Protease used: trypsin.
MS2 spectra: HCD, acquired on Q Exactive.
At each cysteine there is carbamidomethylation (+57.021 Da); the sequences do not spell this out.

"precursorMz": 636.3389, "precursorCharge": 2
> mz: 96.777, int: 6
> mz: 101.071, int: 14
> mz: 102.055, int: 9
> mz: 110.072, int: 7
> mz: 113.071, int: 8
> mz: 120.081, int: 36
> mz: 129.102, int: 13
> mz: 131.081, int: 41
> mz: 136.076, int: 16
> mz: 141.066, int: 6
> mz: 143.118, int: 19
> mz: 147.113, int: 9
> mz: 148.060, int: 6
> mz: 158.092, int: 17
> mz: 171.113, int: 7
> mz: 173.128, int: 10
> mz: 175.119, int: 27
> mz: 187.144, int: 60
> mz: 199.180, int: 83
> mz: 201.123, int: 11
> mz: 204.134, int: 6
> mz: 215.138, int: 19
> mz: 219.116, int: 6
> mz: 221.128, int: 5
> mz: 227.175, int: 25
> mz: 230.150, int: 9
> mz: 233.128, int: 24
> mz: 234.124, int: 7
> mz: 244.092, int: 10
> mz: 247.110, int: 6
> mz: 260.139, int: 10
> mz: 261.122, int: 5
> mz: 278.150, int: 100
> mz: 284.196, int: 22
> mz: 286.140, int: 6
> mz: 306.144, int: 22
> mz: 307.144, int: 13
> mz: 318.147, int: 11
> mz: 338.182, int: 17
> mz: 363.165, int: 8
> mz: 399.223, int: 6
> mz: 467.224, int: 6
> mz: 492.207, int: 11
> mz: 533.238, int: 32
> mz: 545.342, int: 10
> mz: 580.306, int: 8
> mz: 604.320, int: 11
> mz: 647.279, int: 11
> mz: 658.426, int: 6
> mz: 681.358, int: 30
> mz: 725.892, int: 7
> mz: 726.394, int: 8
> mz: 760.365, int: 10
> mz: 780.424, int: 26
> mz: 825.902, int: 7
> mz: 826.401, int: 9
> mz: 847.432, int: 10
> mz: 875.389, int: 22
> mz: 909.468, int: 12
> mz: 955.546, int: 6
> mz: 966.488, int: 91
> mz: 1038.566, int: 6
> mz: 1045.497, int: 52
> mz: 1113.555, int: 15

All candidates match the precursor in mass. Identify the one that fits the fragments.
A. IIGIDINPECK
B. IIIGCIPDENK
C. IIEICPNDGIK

A, peptide IIGIDINPECK.

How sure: 0.99
Assignments: {"E immonium": 102.055, "y1-H2O": 129.102, "y1": 147.113, "a2": 199.180, "b2": 227.175, "b3": 284.196, "internal GID": 286.140, "y2": 307.144, "internal IGID": 399.223, "y4": 533.238, "y5": 647.279, "y6": 760.365, "y7": 875.389, "y9": 1045.497}